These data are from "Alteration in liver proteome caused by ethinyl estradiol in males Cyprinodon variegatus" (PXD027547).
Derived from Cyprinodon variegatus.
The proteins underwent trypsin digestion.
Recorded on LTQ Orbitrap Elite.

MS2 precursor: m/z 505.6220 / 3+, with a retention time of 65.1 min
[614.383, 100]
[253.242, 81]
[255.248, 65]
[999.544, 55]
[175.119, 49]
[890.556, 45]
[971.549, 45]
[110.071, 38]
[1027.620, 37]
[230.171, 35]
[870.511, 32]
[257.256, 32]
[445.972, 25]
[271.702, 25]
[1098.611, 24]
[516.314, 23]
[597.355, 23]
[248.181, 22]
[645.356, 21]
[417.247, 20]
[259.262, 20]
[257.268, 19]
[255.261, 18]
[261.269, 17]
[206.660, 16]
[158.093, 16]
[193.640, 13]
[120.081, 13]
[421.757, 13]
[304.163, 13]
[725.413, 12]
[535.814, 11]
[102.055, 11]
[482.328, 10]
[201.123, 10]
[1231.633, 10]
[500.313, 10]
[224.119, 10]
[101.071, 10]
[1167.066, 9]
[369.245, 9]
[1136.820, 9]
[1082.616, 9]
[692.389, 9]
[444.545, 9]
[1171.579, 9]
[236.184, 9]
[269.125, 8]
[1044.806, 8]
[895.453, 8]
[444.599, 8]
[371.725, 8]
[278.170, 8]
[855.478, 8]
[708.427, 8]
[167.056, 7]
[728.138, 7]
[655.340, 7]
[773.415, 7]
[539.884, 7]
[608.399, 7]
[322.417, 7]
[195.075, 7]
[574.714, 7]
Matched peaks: 614.383 [b3] | 999.544 [b6] | 175.119 [y1] | 971.549 [a6] | 230.171 [cleaved tag] | 1098.611 [b7] | 516.314 [y4] | 597.355 [b3-NH3] | 645.356 [y5] | 417.247 [y3] | 158.093 [y1-NH3] | 193.640 [b1(2+)] | 304.163 [y2] | 725.413 [b4-NH3] | 102.055 [immonium E] | 482.328 [b2-NH3] | 101.071 [immonium Q] | 371.725 [b4(2+)] | 773.415 [y6]
Peptide candidates:
1. (+229.16)-RIDQQEVLER 0.99
Modified residues: a TMT 6/10/11-plex tag on the N-terminus
Elemental formula: C61[13C]4H112N19[15N]O21
Precursor mass error: +1.7 ppm
Explained intensity: 40%
Bond coverage: 8 of 9
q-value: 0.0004
Precursor neutral mass: 1513.844 Da